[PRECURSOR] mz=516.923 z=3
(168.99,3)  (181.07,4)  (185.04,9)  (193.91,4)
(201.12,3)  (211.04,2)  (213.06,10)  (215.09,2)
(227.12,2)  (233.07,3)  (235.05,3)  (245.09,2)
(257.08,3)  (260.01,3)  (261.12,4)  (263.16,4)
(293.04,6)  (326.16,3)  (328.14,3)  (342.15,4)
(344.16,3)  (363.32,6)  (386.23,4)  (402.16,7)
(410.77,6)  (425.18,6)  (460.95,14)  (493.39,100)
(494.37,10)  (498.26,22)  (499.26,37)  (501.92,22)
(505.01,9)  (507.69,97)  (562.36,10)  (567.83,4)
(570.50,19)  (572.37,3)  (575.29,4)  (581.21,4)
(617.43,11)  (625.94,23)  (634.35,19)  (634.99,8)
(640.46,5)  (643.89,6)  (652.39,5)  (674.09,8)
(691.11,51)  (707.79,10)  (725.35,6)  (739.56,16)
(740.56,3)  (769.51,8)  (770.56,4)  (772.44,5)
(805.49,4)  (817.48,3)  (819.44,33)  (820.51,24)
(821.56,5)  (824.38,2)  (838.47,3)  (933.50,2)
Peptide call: APIQDIWYHEDR[Label:13C(6)]
Confidence: 0.99
Bonds covered: 8 of 11; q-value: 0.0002; Protein's organism: Homo sapiens; Precursor neutral mass: 1547.747 Da; Order not shown by the fragments: D5-W7, E10-D11
Fragment ions:
ion	m/z
b2	168.99
y1	181.07
y3++	213.06
y3	425.18
y10+++	460.95
y11+++	493.39
y4	562.36
y8++	570.50
y9++	634.35
y10++	691.11
y5	725.35
y11++	739.56
b7	824.38

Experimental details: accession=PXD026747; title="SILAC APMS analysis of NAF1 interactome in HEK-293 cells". Biological source: Homo sapiens. The sample: strain: Flp-In T-REx 293; material: cells; time: 3 h induction. The digestion used trypsin. The experiment used LTQ Orbitrap Elite as its mass spectrometer. Fragment tolerance: 0.5 m/z.